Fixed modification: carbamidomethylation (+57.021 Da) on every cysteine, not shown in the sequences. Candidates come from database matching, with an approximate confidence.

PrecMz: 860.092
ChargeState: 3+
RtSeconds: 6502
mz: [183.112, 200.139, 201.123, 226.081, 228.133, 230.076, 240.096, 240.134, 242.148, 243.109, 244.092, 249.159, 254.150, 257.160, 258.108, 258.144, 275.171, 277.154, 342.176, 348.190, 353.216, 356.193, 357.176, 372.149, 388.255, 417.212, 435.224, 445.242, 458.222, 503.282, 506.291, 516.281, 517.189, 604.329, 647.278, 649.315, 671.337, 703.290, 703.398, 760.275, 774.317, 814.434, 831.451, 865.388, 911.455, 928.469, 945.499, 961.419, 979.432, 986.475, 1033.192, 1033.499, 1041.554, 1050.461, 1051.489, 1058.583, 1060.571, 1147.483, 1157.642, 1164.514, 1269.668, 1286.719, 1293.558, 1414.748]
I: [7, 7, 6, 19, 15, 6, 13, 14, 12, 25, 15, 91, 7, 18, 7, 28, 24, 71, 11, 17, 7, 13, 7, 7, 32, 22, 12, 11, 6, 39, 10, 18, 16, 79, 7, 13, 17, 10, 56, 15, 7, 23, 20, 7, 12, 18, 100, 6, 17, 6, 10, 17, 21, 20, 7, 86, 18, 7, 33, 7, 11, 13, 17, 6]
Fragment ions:
mz,ion
275.171,y2
388.255,y3
503.282,y4
604.329,y5
703.398,y6
831.451,y7
945.499,y8
1058.583,y9
1157.642,y10
1414.748,y12
277.154,b2
348.190,b3
435.224,b4
649.315,b6
865.388,b8
979.432,b9
1050.461,b10
1164.514,b11
1293.558,b12
257.160,y2-H2O
258.144,y2-NH3
814.434,y7-NH3
928.469,y8-NH3
1041.554,y9-NH3
417.212,b4-H2O
516.281,b5-H2O
961.419,b9-H2O
1147.483,b11-NH3
249.159,a2
183.112,int VT-H2O
200.139,int QV-CO
201.123,int VT
226.081,int NE-H2O
228.133,int QV
230.076,int DN
240.096,int EQ-H2O
242.148,int LQ
243.109,int NQ
244.092,int NE
258.108,int EQ
342.176,int NQV
356.193,int LNQ
357.176,int EQV
372.149,int NEQ
458.222,int TDLQ
Peptide candidates:
* YLASVDTDNANEQVLNQVTDLQK (99%)
PTMs: none
Elemental formula: C109H176N30O42
Calculated mass: 2577.2558 Da
Matched intensity: 83%
Observed mass: 2577.254 Da
Order not shown by the fragments: Y1-L2, V5-D6, T7-D8, Q22-K23

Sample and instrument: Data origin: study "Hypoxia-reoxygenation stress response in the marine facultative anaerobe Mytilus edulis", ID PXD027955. Origin (species): Mytilus edulis. The sample: material: digestive gland mitochondria; extract: phosphoprotein enrichment; treatment: hypoxia-reoxygenation (10 min anoxia, 15 min reoxygenation). Protein cleavage by trypsin. Spectrometer: Q Exactive.